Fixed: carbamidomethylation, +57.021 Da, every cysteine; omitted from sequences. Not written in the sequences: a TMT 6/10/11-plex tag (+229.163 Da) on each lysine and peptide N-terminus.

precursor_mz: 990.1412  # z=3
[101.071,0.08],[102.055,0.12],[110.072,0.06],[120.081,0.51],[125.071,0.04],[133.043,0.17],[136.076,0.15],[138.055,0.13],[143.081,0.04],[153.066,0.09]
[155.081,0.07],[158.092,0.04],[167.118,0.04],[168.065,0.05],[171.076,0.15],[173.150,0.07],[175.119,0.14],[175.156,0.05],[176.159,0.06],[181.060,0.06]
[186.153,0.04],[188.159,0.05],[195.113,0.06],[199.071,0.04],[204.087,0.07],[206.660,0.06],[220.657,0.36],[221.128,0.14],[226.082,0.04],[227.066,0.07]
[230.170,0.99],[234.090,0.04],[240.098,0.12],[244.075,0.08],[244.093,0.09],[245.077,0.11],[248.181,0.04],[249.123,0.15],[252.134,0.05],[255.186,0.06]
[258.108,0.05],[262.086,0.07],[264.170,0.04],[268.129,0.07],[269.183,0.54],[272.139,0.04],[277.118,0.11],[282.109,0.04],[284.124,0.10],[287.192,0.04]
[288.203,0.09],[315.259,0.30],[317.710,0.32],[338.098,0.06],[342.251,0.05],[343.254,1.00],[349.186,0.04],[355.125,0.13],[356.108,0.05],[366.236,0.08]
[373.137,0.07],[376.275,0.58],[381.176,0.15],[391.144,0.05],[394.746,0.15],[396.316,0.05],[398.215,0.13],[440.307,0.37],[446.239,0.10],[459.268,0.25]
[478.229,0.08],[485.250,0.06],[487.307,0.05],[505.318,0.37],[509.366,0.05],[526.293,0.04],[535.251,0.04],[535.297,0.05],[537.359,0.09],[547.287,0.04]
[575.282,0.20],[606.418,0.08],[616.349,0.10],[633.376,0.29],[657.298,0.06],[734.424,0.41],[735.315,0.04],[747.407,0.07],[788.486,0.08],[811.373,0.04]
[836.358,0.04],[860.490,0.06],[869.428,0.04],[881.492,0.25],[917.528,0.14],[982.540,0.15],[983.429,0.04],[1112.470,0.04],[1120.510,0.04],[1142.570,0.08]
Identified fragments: 376.275 is y1 | 505.318 is y2 | 633.376 is y3 | 734.424 is y4 | 881.492 is y5 | 982.540 is y6 | 1142.570 is y7 | 343.254 is b1 | 440.307 is b2 | 537.359 is b3 | 788.486 is b6 | 917.528 is b7 | 487.307 is y2-18 | 616.349 is y3-17 | 315.259 is a1 | 509.366 is a3 | 252.134 is internal PPG | 284.124 is internal PGE | 349.186 is internal PPPG | 355.125 is internal EQD-18 | 373.137 is internal EQD | 381.176 is internal PPGE | 446.239 is internal PPPPG | 478.229 is internal TFTQ | 575.282 is internal PPPPGE | 101.071 is imm Q | 102.055 is imm E | 120.081 is imm F | 133.043 is imm C(cam) | 230.170 is cleaved tag
Peptide matches:
1. LPPPPGECTFEQDECTFTQEK (0.99)
PTMs: only the fixed ones
Monoisotopic mass: 2967.4036 Da
Precursor mass error: -0.6 ppm
Share of listed intensity explained: 55%
Bond coverage: 12 of 20
Protein match: MAM domain-containing protein 2 (MAMDC2, Q7Z304)
Position in protein: 502-522
Measured neutral mass: 2967.402 Da

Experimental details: Sample species: Homo sapiens. Cross-sectional case-control study comparing the corneal stroma proteome of eyes with low versus high myopia, using lenticules removed during small incision lenticule extraction surgery. Nine eyes per group were pooled into three mixtures per group, labelled with TMT and analysed together in one multiplex split into fractions; key proteins were validated by PRM. Conditions of this sample: run type: fraction series; material: corneal stroma tissue (surgical lenticule); clinical group: myopia; tmt channels: low myopia (3 pools) and high myopia (3 pools); fraction: fraction 5. Protease for the digest: trypsin. The instrument was Q Exactive, and the fragmentation method was HCD.